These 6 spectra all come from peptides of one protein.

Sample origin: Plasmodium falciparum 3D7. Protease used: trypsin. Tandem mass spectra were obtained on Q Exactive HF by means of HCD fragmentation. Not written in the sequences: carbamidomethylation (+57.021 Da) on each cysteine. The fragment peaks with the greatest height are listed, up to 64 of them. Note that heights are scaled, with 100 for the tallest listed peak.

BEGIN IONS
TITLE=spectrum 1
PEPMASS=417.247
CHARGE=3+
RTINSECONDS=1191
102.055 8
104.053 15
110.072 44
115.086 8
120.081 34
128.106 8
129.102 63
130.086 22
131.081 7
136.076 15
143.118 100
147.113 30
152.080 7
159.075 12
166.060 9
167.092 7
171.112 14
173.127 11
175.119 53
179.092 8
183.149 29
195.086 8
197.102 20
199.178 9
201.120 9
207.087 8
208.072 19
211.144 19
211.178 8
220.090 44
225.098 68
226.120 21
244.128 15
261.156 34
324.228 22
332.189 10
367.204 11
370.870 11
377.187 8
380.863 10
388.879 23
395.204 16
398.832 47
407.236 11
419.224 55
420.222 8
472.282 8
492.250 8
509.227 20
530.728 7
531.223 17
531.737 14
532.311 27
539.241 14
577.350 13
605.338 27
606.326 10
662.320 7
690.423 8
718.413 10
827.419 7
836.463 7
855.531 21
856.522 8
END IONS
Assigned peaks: 147.113: y1, 261.156: y2, 131.081: y2^2, 332.189: y3, 419.224: y4, 532.311: y5, 855.531: y8, 171.112: b2, 395.204: b4, 492.250: b5, 605.338: b6, 718.413: b7, 129.102: y1-H2O, 130.086: y1-NH3, 244.128: y2-NH3, 377.187: b4-H2O, 143.118: a2, 324.228: PIL internal, 110.072: imm(H)
Peptide call: GLSHPILISANK
Reliability: 0.99
Close rivals: n/a

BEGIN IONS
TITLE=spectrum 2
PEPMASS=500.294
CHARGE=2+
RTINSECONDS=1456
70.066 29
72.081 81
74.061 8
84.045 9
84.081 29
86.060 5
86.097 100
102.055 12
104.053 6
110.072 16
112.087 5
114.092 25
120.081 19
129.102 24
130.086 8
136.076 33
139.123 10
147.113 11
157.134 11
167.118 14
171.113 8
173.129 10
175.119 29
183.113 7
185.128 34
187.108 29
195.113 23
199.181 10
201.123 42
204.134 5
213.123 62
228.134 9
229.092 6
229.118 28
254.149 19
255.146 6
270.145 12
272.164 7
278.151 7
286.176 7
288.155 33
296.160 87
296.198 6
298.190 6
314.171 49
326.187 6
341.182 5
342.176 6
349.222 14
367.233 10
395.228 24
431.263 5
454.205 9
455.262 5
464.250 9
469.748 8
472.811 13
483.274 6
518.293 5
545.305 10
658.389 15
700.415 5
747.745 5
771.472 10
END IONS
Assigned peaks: 147.113: y1, 204.134: y2, 431.263: y4, 545.305: y5, 658.389: y6, 771.472: y7, 229.118: b2, 129.102: y1-H2O, 130.086: y1-NH3, 187.108: y2-NH3, 201.123: a2, 342.176: LNN internal, 455.262: ILNN internal, 72.081: imm(V), 84.045: imm(E-H2O), 84.081: imm(K-NH3), 86.097: imm(L/I), 102.055: imm(E)
Peptide call: VEILNNLGK
Reliability: 0.99
Close rivals: n/a

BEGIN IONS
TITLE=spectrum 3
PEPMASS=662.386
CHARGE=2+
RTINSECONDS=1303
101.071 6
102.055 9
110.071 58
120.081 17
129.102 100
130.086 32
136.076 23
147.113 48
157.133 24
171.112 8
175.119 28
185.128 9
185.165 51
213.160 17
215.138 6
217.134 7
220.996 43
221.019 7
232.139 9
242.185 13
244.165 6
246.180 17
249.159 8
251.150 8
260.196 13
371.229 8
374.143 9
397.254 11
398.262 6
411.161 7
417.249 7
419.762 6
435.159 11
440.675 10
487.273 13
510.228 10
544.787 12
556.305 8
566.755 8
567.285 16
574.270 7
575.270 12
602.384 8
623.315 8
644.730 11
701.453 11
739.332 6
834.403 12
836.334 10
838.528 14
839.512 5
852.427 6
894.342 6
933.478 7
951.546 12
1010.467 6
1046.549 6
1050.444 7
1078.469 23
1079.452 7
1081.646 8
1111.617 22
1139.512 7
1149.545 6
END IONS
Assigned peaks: 147.113: y1, 260.196: y2, 602.384: y5, 701.453: y6, 838.528: y7, 419.762: y7^2, 1111.617: y10, 556.305: y10^2, 213.160: b2, 623.315: b6, 129.102: y1-H2O, 130.086: y1-NH3, 242.185: y2-H2O, 933.478: b9-H2O, 1046.549: b10-H2O, 185.165: a2, 411.161: SDAH internal, 101.071: imm(Q), 110.071: imm(H)
Peptide call: IVSDAHVQTLLK
Reliability: 0.99
Close rivals: n/a

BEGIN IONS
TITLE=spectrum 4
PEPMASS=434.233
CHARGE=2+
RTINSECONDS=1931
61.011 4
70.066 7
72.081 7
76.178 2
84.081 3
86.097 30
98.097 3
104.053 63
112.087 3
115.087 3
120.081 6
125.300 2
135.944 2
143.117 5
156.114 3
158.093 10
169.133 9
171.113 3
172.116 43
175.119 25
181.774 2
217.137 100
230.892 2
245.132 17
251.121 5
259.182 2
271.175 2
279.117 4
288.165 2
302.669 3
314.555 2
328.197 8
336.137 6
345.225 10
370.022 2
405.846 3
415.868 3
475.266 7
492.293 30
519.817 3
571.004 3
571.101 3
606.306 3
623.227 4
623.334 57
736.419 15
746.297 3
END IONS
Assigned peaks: 175.119: y1, 345.225: y3, 492.293: y4, 623.334: y5, 736.419: y6, 245.132: b2, 158.093: y1-NH3, 271.175: y2-NH3, 328.197: y3-NH3, 475.266: y4-NH3, 606.306: y5-NH3, 217.137: a2, 143.117: GL-CO internal, 171.113: GL internal, 251.121: MF-CO internal, 279.117: MF internal, 336.137: MFG internal, 86.097: imm(L/I), 104.053: imm(M), 112.087: imm(R-NH3), 120.081: imm(F)
Peptide call: MLMFGLR
Reliability: 0.99
Close rivals: n/a

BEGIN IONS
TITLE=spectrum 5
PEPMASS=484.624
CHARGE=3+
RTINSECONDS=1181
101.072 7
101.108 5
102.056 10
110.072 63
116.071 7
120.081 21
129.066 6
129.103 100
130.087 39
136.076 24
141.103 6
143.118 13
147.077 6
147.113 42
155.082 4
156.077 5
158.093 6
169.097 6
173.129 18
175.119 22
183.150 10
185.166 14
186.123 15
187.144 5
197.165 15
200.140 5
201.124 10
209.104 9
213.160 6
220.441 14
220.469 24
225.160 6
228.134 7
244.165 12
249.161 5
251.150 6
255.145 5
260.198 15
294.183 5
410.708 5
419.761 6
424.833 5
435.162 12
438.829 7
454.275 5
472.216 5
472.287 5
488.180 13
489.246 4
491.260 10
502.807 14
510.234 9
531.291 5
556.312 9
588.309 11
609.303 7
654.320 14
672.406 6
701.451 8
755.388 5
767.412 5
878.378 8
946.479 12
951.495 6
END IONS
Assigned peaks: 147.113: y1, 260.198: y2, 187.144: y3^2, 701.451: y6, 419.761: y7^2, 556.312: y10^2, 129.103: y1-H2O, 130.087: y1-NH3, 225.160: b2-NH3, 531.291: b10-H2O^2, 101.108: a1, 101.072: imm(Q), 110.072: imm(H)
Peptide call: KIVSDAHVQTLLK
Reliability: 0.99
Close rivals: n/a

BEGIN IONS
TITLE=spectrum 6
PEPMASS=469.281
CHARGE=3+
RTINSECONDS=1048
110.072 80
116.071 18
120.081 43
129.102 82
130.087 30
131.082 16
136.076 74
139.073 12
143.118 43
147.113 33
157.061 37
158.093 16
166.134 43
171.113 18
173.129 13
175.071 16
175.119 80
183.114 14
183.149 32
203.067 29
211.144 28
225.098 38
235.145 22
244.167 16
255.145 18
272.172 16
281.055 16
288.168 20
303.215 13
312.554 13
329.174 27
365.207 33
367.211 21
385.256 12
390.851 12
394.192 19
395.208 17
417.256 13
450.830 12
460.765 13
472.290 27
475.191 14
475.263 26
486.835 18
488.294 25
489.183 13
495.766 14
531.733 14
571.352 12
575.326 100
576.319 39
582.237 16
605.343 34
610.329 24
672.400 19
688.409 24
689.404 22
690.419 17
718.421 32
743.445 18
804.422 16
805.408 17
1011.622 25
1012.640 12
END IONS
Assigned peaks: 175.119: y1, 303.215: y2, 417.256: y3, 488.294: y4, 575.326: y5, 288.168: y5^2, 688.409: y6, 1011.622: y9, 171.113: b2, 395.208: b4, 605.343: b6, 718.421: b7, 158.093: y1-NH3, 143.118: a2, 367.211: a4, 110.072: imm(H)
Peptide call: GLSHPILISANKR
Reliability: 0.99
Close rivals: n/a

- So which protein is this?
  Glideosome-associated connector (PF3D7_1361800, A0A5K1K8J3).